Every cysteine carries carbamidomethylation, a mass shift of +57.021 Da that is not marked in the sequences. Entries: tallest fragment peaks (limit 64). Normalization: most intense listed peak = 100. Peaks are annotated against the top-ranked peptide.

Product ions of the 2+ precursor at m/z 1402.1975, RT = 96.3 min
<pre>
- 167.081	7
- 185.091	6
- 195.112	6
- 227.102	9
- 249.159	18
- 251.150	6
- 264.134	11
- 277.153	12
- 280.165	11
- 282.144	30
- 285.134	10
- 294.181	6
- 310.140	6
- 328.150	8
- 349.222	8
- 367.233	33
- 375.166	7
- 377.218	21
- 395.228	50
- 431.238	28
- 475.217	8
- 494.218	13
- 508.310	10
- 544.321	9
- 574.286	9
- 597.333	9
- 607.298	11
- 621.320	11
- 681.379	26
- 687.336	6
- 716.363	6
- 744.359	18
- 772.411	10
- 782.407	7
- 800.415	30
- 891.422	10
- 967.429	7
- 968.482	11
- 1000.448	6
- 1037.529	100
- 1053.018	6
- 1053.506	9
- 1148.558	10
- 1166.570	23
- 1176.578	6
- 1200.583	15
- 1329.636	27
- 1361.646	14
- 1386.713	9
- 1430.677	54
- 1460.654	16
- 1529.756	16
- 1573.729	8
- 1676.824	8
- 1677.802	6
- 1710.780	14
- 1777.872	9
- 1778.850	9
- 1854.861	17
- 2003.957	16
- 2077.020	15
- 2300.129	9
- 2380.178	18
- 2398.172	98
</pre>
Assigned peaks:
- 294.181: y2 +FK
- 431.238: y3 +H
- 544.321: y4 +L
- 681.379: y5 +H
- 1037.529: y8 +PCV
- 1166.570: y9 +E
- 1329.636: y10 +Y
- 1430.677: y11 +T
- 1529.756: y12 +V
- 1676.824: y13 +F
- 1777.872: y14 +T
- 2003.957: y16 +PE
- 2398.172: y20
- 277.153: b2 +IY
- 687.336: b6
- 800.415: b7 +L
- 1148.558: y9-H2O
- 2380.178: y20-H2O
- 782.407: b7-H2O
- 249.159: a2
- 167.081: internal PS-H2O
- 185.091: internal PS
- 195.112: internal PP
- 227.102: internal EP
- 251.150: internal HL
- 264.134: internal PPS-H2O
- 282.144: internal PPS
- 285.134: internal HF
- 310.140: internal PET-H2O
- 328.150: internal PET
- 395.228: internal PPSL
- 475.217: internal PETF
- 494.218: internal PCVH
- 574.286: internal PETFV
- 607.298: internal PCVHL
- 621.320: internal PPSLPE
- 744.359: internal PCVHLH
Candidate sequences:
1. IYEPPSLPETFVTYEPCVHLHFK: firm
Modifications: only the fixed ones; Chemical formula: C133H191N29O36S; Calculated monoisotopic mass: 2802.3727 Da; Precursor mass error: +2.8 ppm; Bond coverage: 15 of 22; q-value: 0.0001; Source protein: Uncharacterized protein (g.23425, A0A1B6G8Q9); Precursor neutral mass: 2802.380 Da

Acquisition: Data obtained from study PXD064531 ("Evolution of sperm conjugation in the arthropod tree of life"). The digesting enzyme was trypsin. Data acquired on Orbitrap Fusion Lumos.